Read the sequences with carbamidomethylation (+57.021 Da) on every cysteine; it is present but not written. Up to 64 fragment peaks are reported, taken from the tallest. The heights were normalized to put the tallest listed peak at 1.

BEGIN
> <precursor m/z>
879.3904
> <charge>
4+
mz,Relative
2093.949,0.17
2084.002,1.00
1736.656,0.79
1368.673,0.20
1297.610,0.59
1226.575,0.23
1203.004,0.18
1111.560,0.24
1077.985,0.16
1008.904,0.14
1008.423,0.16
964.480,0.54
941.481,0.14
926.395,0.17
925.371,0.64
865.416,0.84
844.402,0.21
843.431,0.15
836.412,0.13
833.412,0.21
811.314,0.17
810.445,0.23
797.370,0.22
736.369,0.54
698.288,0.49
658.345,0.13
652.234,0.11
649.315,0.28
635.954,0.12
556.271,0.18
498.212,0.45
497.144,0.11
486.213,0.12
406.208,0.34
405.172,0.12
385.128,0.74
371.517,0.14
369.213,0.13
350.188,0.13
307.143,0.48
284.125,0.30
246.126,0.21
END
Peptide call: SHCIAEVENDEM(ox)PADLPSLAADFVESKDVCK, carrying a sodium ion in place of a proton (+21.982 Da) at an undetermined site
Conf.: good
Lower-ranked matches: SHCIAEVENDEMP(ox)ADLPSLAADFVESKDVCK with a sodium ion in place of a proton (+21.982 Da) (unlocalised) (speculative)
Taxon: Homo sapiens
Assigned peaks (best match):
y2 +CK 307.143
y3 +V 406.208
y6 +SKD 736.369
y6^3+ 246.126
y7 +E 865.416
y8 +V 964.480
y9 +F 1111.560
y9^2+ 556.271
y10 +D 1226.575
y11 +A 1297.610
y11^2+ 649.315
y15^2+ 833.412
y19 2084.002
b3 +SHC 385.128
b4 +I 498.212
b6 +AE 698.288
b7 +V 797.370
b8 +E 926.395
b15 1736.656
b16^2+ +L 925.371
b18-H2O^2+ 1008.423
b18-NH3^2+ 1008.904
PSLA internal 369.213

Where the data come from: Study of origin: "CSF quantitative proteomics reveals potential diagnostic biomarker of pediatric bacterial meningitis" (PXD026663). The specimen is from Homo sapiens. Sample details: material: cerebrospinal fluid. The peptides come from proteins digested with trypsin. MS instrument: Q Exactive. The software merged each recognised isotope cluster into one peak at charge 1.